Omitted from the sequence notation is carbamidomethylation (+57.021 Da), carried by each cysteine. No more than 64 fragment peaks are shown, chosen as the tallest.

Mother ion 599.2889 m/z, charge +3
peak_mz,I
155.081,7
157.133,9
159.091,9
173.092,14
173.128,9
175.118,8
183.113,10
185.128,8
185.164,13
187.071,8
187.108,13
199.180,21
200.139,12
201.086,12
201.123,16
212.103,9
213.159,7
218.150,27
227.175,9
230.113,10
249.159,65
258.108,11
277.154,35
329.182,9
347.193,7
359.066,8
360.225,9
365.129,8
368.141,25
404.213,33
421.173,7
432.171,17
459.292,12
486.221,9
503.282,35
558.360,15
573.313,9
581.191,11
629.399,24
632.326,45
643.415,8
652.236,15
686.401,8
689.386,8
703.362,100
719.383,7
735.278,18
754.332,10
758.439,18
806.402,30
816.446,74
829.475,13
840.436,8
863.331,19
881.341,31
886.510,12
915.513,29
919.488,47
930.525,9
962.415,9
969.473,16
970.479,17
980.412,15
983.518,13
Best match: FGCTDATQVLAEVGEAK (secure, 99%)
Calculated mass: 1794.8458 Da | Mass error: -0.5 ppm | Intensity explained: 52% | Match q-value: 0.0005 | Source protein: Ribulose bisphosphate carboxylase small subunit, chloroplastic (LOC107771723, Q84QE5) | Observed mass: 1794.845 Da | Termini: one end was not made by the enzyme
Explained peaks: 155.081 is internal AT-H2O, 157.133 is internal LA-CO, 173.092 is internal AT, 185.128 is internal LA, 185.164 is internal VL-CO, 187.071 is internal DA, 200.139 is y2-H2O, 201.086 is internal AE, 201.123 is y2-NH3, 212.103 is internal TQ-H2O, 213.159 is internal VL, 218.150 is y2, 230.113 is internal TQ, 258.108 is internal GEA, 329.182 is y3-H2O, 347.193 is y3, 365.129 is b3, 404.213 is y4, 503.282 is y5, 632.326 is y6, 652.236 is b6, 703.362 is y7, 735.278 is b7-H2O, 816.446 is y8, 863.331 is b8-H2O, 881.341 is b8, 915.513 is y9, 980.412 is b9

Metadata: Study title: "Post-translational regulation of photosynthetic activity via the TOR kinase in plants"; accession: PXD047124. The sample material stems from Nicotiana benthamiana. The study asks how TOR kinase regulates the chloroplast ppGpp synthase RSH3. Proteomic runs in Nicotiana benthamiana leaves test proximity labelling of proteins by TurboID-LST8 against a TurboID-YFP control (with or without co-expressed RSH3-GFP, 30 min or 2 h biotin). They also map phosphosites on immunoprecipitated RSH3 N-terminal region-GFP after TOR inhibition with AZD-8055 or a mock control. The protease used was trypsin. Peptides were fragmented with HCD and the spectra were recorded on Q Exactive.